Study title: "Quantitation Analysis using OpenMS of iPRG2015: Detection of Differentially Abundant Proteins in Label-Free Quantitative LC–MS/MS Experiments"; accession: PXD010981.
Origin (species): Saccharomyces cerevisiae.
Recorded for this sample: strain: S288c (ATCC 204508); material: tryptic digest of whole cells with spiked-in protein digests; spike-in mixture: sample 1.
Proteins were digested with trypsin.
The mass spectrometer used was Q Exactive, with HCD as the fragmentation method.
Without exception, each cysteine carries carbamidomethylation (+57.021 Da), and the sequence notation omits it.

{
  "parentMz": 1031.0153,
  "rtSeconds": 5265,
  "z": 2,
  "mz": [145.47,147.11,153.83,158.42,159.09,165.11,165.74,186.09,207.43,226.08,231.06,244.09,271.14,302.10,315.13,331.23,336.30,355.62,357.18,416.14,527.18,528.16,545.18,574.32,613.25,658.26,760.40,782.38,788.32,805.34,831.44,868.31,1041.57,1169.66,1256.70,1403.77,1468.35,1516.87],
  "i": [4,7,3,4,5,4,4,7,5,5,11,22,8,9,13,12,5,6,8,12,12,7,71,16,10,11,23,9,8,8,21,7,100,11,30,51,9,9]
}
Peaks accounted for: y1 +K (147.11); y3 +AL (331.23); y5 +NE (574.32); y6 +W (760.40); y7 +A (831.44); y9 +PI (1041.57); y10 +K (1169.66); y11 +S (1256.70); y12 +F (1403.77); y13 +I (1516.87); b2 +DD (231.06); b3 +A (302.10); b4 +N (416.14); b5 +E (545.18); b6 +I (658.26); b7 +F (805.34); b5-18 (527.18); b5-17 (528.16); internal-AN (186.09); internal-NE-18 (226.08); internal-NE (244.09); internal-ANE (315.13); internal-NEI (357.18); immonium W (159.09)
Proposed peptide: DDANEIFSKPIAWNEALK [very high, 99%]
Matched intensity: 85%
From protein: Saccharopine dehydrogenase [NADP(+), L-glutamate-forming] (LYS9, P38999)
Position in protein: 265-282
Species: Saccharomyces cerevisiae
Order not fixed by the main ion series: P10-I11, N14-E15, A16-L17